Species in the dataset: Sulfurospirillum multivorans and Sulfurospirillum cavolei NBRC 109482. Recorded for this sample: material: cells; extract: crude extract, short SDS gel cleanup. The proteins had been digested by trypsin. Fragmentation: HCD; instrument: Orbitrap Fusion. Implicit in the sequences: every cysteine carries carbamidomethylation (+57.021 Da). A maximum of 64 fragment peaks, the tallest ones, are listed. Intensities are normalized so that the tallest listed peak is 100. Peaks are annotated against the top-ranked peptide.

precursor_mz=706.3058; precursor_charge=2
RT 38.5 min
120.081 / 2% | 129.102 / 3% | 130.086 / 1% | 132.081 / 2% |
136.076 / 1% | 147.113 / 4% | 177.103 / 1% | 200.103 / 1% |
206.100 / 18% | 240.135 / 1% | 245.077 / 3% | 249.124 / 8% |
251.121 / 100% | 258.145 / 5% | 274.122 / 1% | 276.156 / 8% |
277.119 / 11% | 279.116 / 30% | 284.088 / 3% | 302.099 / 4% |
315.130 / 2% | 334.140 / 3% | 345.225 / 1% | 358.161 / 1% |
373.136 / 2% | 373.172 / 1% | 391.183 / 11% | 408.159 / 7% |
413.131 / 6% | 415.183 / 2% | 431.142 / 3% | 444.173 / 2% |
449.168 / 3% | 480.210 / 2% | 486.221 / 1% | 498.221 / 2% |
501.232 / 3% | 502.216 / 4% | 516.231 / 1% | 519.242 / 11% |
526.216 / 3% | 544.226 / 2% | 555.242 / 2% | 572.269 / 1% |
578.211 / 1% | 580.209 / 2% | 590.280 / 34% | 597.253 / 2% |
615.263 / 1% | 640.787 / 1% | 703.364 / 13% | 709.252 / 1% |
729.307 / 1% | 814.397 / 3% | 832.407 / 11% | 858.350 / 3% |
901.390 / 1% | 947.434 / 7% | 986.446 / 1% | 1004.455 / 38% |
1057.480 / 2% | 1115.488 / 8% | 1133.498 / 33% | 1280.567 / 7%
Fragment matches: 147.113 is y1 +K, 276.156 is y2 +E, 391.183 is y3 +D, 519.242 is y4 +Q, 590.280 is y5 +A, 703.364 is y6 +I, 832.407 is y7 +E, 947.434 is y8 +D, 1004.455 is y9 +G, 1133.498 is y10 +E, 1280.567 is y11 +F, 640.787 is y11^2, 279.116 is b2 +MF, 408.159 is b3 +E, 580.209 is b5 +GD, 709.252 is b6 +E, 129.102 is y1-H2O, 130.086 is y1-NH3, 258.145 is y2-H2O, 373.172 is y3-H2O, 501.232 is y4-H2O, 502.216 is y4-NH3, 572.269 is y5-H2O, 814.397 is y7-H2O, 986.446 is y9-H2O, 1115.488 is y10-H2O, 251.121 is a2, 200.103 is internal-AQ, 245.077 is internal-DE, 249.124 is internal-FE-CO, 277.119 is internal-FE, 284.088 is internal-EGD-H2O, 302.099 is internal-EGD, 315.130 is internal-AQD, 334.140 is internal-FEG, 358.161 is internal-DEI, 373.136 is internal-QDE, 415.183 is internal-GDEI, 431.142 is internal-EGDE, 444.173 is internal-AQDE, 449.168 is internal-FEGD, 120.081 is imm F
ID: MFEGDEIAQDEK [0.99]
Precursor mass error: -0.2 ppm
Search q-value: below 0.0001
Order not shown by the fragments: none